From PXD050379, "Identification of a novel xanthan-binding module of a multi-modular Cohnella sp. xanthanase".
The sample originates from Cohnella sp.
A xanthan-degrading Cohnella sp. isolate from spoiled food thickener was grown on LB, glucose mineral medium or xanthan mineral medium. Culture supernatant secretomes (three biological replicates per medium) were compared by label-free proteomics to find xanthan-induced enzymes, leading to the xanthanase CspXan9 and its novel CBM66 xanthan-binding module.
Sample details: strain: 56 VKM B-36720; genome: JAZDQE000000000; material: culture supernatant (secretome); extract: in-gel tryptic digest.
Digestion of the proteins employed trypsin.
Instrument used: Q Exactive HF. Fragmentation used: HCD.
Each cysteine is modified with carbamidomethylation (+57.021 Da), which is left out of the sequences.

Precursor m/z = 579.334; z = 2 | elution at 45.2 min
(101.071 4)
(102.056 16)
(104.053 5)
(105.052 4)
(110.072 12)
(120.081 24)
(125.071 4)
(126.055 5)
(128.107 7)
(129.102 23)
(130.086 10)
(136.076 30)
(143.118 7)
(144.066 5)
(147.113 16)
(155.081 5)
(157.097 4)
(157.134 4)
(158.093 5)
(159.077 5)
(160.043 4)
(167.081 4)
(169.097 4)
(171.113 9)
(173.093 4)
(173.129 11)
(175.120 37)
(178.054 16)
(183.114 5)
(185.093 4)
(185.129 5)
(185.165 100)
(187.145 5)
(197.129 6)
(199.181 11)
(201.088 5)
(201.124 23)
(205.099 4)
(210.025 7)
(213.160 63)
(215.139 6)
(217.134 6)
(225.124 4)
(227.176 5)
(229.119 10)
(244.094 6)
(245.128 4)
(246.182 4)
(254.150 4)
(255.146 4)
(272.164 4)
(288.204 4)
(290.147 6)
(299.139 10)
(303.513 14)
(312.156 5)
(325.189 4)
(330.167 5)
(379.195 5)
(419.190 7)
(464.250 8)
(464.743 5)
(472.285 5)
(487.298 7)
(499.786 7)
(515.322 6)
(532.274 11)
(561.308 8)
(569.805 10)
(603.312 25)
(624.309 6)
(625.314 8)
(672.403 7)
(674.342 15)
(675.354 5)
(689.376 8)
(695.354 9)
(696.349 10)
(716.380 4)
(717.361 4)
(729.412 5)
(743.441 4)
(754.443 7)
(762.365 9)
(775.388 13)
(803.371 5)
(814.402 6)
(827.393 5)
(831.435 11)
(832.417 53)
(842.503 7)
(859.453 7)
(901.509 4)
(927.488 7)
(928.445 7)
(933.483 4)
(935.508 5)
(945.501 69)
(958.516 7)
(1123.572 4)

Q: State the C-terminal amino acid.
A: Arginine (R).

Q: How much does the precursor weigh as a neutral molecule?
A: A neutral mass of 1156.653 Da follows from (m/z − 1.00728) × 2.

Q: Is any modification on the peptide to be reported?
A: No, none.

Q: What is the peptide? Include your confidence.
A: VILGTAAIEDR
ID confidence: 99%

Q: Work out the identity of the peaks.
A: imm(E) 102.056, internal LG-CO 143.118, internal TA-H2O 155.081, internal AI-CO 157.134, y1-NH3 158.093, internal GT 159.077, internal LG 171.113, internal TA 173.093, y1 175.120, internal AI 185.129, a2 185.165, internal IL-CO 199.181, b2 213.160, internal IL 227.176, internal LGT-H2O 254.150, internal LGT 272.164, y2 290.147, y7-H2O++ 379.195, y3 419.190, y9-H2O++ 464.250, y9-NH3++ 464.743, y4 532.274, y5 603.312, y6 674.342, y8-H2O 814.402, y8 832.417, y9-H2O 927.488, y9 945.501

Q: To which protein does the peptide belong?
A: 1-(5-phosphoribosyl)-5-[(5-phosphoribosylamino)methylideneamino] imidazole-4-carboxamide isomerase (hisA, A0ABT6TPP7, Cohnella hashimotonis), residues 103 to 113.

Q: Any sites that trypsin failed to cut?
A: No missed cleavages.

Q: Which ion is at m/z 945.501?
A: Assignment for m/z 945.501: y9, i.e. the last 9 residues (LGTAAIEDR), charge 1+.

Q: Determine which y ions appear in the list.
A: y1, y2, y3, y4, y5, y6, y8 and y9.